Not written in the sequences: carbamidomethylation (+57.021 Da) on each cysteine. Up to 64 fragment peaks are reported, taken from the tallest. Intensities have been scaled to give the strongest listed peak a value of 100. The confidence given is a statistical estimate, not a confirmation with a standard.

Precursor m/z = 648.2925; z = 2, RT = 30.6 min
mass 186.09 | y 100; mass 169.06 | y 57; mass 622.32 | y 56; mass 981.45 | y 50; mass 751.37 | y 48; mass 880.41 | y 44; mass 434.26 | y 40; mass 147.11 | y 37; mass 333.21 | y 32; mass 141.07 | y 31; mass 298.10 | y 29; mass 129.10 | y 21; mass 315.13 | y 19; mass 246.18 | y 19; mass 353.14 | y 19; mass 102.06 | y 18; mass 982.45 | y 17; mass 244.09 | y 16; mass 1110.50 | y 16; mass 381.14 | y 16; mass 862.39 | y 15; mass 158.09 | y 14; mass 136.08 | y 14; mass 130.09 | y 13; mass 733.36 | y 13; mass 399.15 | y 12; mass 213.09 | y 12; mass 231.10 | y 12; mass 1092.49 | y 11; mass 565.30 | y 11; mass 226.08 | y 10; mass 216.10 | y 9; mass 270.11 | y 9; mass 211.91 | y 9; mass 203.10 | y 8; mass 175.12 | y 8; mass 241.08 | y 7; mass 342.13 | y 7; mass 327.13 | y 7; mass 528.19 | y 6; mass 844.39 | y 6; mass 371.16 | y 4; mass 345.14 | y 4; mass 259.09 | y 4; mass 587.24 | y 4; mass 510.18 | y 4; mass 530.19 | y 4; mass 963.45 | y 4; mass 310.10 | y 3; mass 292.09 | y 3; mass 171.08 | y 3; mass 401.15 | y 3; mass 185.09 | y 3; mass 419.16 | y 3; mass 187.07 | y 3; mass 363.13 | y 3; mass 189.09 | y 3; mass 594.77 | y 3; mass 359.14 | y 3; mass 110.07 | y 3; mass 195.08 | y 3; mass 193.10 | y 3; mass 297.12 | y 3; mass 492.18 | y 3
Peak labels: 147.11 = y1+, 246.18 = y2+, 333.21 = y3+, 434.26 = y4+, 565.30 = y5+, 622.32 = y6+, 751.37 = y7+, 880.41 = y8+, 981.45 = y9+, 1110.50 = y10+, 186.09 = b2+, 315.13 = b3+, 129.10 = y1-H2O+, 130.09 = y1-NH3+, 733.36 = y7-H2O+, 862.39 = y8-H2O+, 963.45 = y9-H2O+, 1092.49 = y10-H2O+, 169.06 = b2-NH3+, 297.12 = b3-H2O+, 298.10 = b3-NH3+, 399.15 = b4-NH3+, 528.19 = b5-NH3+, 158.09 = a2+, 171.08 = int. TS-H2O, 187.07 = int. EG, 189.09 = int. TS, 203.10 = int. ET-CO, 213.09 = int. ET-H2O, 216.10 = int. NE-CO, 226.08 = int. NE-H2O, 231.10 = int. ET, 241.08 = int. EE-H2O, 244.09 = int. NE, 259.09 = int. EE, 327.13 = int. NET-H2O, 345.14 = int. NET, 419.16 = int. EGMT, 102.06 = imm E
Match: ANETEEGMTSVK
ID confidence: very strong, 99%
Modified residues: none
Intensity explained: 81%
Backbone bonds with an ion: 10 of 11
Measured neutral mass: 1294.570 Da
Order not fixed by the main ion series: A1-N2

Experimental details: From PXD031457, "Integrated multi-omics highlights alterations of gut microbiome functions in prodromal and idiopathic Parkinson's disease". The peptides come from proteins digested with trypsin. The peptides were measured on Q Exactive HF.